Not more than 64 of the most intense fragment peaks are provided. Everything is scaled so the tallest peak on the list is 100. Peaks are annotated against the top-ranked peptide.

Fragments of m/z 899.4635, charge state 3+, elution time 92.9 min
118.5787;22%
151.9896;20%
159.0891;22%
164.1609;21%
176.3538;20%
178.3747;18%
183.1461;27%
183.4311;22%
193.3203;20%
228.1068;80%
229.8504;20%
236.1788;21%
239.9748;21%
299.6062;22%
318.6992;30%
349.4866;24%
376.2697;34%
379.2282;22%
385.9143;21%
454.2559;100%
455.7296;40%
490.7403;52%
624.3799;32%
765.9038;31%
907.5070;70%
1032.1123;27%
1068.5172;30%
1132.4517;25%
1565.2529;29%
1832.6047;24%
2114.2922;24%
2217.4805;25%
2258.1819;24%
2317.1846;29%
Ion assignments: imm. W = 159.0891; y1 = 376.2697; PPIA internal = 379.2282; b2 = 454.2559; b6++ = 455.7296; y3 = 624.3799; y5 = 907.5070; b8 = 1068.5172
Call: (tmt)-SHPLMDSAVPPIADEPWFTK(tmt)
Posterior probability: 90%
Mods: a TMT 6/10/11-plex tag on the N-terminus and a TMT 6/10/11-plex tag on K20; Precursor mass error: -14.8 ppm; Cleavages seen: 6 of 19; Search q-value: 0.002; Protein: Semaphorin-6D (Sema6d, Q76KF0); Neutral mass: 2695.369 Da; Order taken from the database: S1-H2, P3-D6, S7-A8, V9-E15, P16-W17, F18-T19

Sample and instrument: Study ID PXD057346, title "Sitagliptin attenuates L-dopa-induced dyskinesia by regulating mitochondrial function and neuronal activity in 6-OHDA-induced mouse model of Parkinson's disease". The sample was taken from Mus musculus. Digestion protease: trypsin. MS/MS on Orbitrap Exploris 240, fragmentation by HCD.